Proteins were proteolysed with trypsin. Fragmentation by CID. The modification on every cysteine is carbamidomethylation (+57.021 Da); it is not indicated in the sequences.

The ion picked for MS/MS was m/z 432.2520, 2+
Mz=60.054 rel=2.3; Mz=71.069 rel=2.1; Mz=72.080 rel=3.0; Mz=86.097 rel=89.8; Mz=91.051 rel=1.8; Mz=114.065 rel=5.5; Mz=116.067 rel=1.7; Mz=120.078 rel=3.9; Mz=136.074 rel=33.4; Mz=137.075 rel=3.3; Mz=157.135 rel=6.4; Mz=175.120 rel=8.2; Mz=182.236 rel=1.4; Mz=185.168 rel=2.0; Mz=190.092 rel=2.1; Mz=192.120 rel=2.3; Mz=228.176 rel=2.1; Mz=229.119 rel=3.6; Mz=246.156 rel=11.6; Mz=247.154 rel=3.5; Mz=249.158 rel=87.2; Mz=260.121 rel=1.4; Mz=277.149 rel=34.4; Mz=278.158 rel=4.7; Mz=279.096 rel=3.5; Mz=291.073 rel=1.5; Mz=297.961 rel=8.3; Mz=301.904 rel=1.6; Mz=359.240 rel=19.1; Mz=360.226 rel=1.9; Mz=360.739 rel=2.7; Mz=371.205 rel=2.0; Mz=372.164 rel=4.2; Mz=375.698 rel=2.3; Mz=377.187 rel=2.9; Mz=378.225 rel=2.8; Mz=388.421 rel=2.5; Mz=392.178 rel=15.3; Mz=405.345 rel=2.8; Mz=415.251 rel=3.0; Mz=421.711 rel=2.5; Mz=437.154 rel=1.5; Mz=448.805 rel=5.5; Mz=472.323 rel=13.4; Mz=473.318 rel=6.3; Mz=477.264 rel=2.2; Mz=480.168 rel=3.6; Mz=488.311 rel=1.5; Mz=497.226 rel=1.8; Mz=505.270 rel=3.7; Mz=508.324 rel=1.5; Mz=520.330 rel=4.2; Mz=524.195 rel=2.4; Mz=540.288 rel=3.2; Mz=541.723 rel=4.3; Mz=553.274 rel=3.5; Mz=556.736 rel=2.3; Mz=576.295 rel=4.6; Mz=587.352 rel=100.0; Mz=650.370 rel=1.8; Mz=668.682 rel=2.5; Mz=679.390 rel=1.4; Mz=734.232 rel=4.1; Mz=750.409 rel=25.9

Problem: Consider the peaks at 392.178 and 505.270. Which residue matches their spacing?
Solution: Peak-to-peak difference 113.092; matches leucine or isoleucine (L/I), residue mass 113.084.

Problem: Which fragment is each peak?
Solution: 175.120: y1; 246.156: y2; 359.240: y3; 472.323: y4; 587.352: y5; 750.409: y6; 392.178: b3; 505.270: b4; 249.158: a2; 229.119: internal-DL; 279.096: internal-YD; 86.097: imm(L/I); 136.074: imm(Y)

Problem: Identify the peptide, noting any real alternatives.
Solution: LYDLIAR [0.99]

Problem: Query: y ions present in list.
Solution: y1, y2, y3, y4, y5 and y6.

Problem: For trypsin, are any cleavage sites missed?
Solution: There are none.

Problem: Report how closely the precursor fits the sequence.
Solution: Theoretical m/z = 432.2529, thus error = -2.1 ppm.

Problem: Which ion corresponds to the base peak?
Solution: You are looking at y5 at m/z 587.352, which corresponds to the last 5 residues (DLIAR), charge 1+.